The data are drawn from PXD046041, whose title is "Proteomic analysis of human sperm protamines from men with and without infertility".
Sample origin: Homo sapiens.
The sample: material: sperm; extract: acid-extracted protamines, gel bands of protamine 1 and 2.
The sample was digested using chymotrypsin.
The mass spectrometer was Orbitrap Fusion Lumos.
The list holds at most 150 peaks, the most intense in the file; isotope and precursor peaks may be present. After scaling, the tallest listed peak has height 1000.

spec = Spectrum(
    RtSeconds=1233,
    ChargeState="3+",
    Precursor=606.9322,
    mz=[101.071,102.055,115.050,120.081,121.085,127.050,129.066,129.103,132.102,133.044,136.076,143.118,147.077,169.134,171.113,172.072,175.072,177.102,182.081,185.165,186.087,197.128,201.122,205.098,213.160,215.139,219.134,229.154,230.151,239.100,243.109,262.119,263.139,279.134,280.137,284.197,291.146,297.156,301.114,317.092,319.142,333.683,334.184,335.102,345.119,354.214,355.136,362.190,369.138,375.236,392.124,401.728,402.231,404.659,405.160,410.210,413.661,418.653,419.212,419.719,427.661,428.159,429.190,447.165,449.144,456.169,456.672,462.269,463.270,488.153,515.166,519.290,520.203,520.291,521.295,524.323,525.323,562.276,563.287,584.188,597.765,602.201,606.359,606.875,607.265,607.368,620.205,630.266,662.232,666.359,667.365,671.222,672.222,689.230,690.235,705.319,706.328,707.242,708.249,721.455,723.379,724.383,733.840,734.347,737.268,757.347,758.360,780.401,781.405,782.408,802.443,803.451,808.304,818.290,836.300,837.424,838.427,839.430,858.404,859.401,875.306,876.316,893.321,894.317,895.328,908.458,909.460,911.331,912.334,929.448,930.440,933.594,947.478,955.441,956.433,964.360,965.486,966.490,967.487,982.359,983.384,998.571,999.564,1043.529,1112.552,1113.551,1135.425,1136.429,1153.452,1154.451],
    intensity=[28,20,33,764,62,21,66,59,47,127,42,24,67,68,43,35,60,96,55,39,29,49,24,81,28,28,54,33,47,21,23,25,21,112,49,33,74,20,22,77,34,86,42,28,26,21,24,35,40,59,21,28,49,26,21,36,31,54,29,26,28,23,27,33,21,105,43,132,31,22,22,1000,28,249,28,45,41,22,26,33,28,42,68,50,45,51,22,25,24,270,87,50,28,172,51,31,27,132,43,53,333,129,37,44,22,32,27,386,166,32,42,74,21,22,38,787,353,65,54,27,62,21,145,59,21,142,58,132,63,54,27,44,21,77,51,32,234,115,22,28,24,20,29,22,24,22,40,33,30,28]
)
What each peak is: y1 at 132.102, y2 at 219.134, y3 at 375.236, y4 at 462.269, y5 at 519.290, y6 at 666.359, y6++ at 333.683, y7 at 723.379, y7++ at 362.190, y8 at 780.401, y9 at 837.424, y9++ at 419.212, y10 at 908.458, y11 at 965.486, y12 at 1112.552, b2 at 175.072, b3 at 335.102, b4 at 392.124, b5 at 449.144, b8 at 620.205, b9 at 707.242, b11 at 911.331, y2-H2O at 201.122, y9-H2O++ at 410.210, y11-H2O at 947.478, y18-H2O++ at 733.840, b3-H2O at 317.092, b6-H2O at 488.153, b8-H2O at 602.201, b9-H2O at 689.230, b10-H2O at 836.300, b11-H2O at 893.321, b12-H2O at 964.360, b15-H2O at 1135.425, a2 at 147.077, int. GA-CO at 101.071, int. GG at 115.050, int. GA at 129.066, int. GGG at 172.072, int. FG-CO at 177.102, int. GAG at 186.087, int. FG at 205.098, int. GAGG at 243.109, int. GGF at 262.119, int. GGGF at 319.142, imm(F) at 120.081, imm(C(cam)) at 133.044, imm(F) isotope at 121.085, y6++ isotope at 334.184, y4 isotope at 463.270, y5 isotope at 520.291, y5 2nd isotope at 521.295, y6 isotope at 667.365, b9-H2O isotope at 690.235, b9 isotope at 708.249, y7 isotope at 724.383, y18-H2O++ isotope at 734.347, y8 isotope at 781.405, y8 2nd isotope at 782.408, y9 isotope at 838.427, y9 2nd isotope at 839.430, b11-H2O isotope at 894.317, b11-H2O 2nd isotope at 895.328, y10 isotope at 909.460, b11 isotope at 912.334, y11 isotope at 966.490, y11 2nd isotope at 967.487, y12 isotope at 1113.551, b15-H2O isotope at 1136.429
Top candidate: SSC(cam)GGGGGSFGAGGGFGSRSL 0.99
Elemental formula: C73H111N25O28S; Backbone bonds with an ion: 17 of 20; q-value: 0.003; Protein match: Keratin, type II cytoskeletal 1 (KRT1, P04264); Neutral mass: 1817.775 Da